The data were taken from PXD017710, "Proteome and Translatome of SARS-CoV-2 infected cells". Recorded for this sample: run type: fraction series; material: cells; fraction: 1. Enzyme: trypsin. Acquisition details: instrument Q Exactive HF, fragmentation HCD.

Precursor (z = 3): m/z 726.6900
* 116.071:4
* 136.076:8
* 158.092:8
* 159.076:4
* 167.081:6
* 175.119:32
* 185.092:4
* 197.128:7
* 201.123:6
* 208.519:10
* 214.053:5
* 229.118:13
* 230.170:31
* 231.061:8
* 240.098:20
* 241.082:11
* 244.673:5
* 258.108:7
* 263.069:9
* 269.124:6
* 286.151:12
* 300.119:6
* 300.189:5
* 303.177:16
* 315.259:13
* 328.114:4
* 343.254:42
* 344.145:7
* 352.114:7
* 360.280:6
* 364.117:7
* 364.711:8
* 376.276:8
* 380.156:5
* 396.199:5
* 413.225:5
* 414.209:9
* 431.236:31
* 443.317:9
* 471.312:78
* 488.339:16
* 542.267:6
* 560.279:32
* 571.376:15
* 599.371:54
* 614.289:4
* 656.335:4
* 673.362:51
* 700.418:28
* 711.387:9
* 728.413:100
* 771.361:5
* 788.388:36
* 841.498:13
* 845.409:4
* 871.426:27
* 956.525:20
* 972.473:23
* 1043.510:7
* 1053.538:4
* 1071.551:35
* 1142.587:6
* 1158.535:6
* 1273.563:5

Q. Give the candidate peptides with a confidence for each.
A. (+229.16)-LQQELDDATM(+15.99)DLEQQR - 99%

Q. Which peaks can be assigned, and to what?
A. {"y1-17": 158.092, "y1": 175.119, "internal LD-28": 201.123, "internal LD": 229.118, "tag ion": 230.170, "internal DD": 231.061, "internal QE-18": 240.098, "internal QE": 258.108, "internal M(+15.99)D": 263.069, "y2-17": 286.151, "y2": 303.177, "a1": 315.259, "b1": 343.254, "internal LDD": 344.145, "internal TM(+15.99)D": 364.117, "y3-18": 413.225, "y3-17": 414.209, "y3": 431.236, "a2": 443.317, "b2": 471.312, "y4-18": 542.267, "y4": 560.279, "a3": 571.376, "b3": 599.371, "y5-17": 656.335, "y5": 673.362, "a4": 700.418, "b4-17": 711.387, "b4": 728.413, "y6-17": 771.361, "y6": 788.388, "b5": 841.498, "y7-64": 871.426, "b6": 956.525, "y8-64": 972.473, "y9-64": 1043.510, "b7-18": 1053.538, "b7": 1071.551, "b8": 1142.587, "y10-64": 1158.535, "y11-64": 1273.563}

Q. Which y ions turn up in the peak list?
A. y1, y2, y3, y4, y5 and y6.